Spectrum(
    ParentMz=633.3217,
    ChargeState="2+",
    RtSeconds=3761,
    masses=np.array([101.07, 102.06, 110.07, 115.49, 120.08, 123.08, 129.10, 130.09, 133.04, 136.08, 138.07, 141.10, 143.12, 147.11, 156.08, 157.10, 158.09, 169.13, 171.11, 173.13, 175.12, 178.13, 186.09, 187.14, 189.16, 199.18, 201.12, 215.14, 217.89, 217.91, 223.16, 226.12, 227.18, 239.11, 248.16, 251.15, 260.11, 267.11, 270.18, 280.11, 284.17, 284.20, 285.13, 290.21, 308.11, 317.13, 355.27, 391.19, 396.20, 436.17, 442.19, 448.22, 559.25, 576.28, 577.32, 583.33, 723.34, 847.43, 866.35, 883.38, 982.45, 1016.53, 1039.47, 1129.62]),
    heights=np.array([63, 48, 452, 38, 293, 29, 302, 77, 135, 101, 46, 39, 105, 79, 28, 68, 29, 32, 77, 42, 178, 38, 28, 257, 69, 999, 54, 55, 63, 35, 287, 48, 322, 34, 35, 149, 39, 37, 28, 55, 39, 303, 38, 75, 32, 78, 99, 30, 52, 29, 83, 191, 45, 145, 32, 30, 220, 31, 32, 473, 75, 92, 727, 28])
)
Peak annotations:
199.18  a2
1039.47  y9
883.38  y7
227.18  b2
284.20  b3
129.10  GV-28 internal
120.08  F immonium
723.34  y6
448.22  y4
175.12  y1
576.28  y5
133.04  C(cam) immonium
143.12  IG-28 internal
442.19  y7^2
317.13  GVC[Carbamidomethyl] internal
171.11  IG internal
982.45  y8
157.10  GV internal
101.07  Q immonium
280.11  C[Carbamidomethyl]F-28 internal
102.06  E immonium
559.25  y5-17
260.11  VC[Carbamidomethyl] internal
308.11  C[Carbamidomethyl]F internal
866.35  y7-17
391.19  y3
436.17  C[Carbamidomethyl]FQ internal
158.09  y1-17
186.09  QG internal
270.18  IGV internal
Suggested sequence: LIGVC[Carbamidomethyl]FQGSER, probability 0.99
Calculated monoisotopic mass: 1264.6234 Da
Share of listed intensity explained: 66%
Backbone bonds with an ion: 8 of 10
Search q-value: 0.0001
Protein match: Tyrosine-protein kinase receptor UFO (AXL, P30530)
Position in protein: 600-610
Stretches of unproven order: S9-E10

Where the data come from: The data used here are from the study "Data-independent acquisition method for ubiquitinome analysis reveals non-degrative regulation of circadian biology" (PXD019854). Species sampled: Homo sapiens. Conditions of this sample: strain: U2OS; material: cells; treatment: MG132 (proteasome inhibitor); dose: 10 µM; time: 4 h; medium: DMEM with 10% fetal bovine serum; extract: diGly (K-ε-GG) antibody enrichment; fraction: pool P1. Proteins were cut into peptides with trypsin. The mass spectrometer used was Q Exactive, with HCD as the fragmentation method.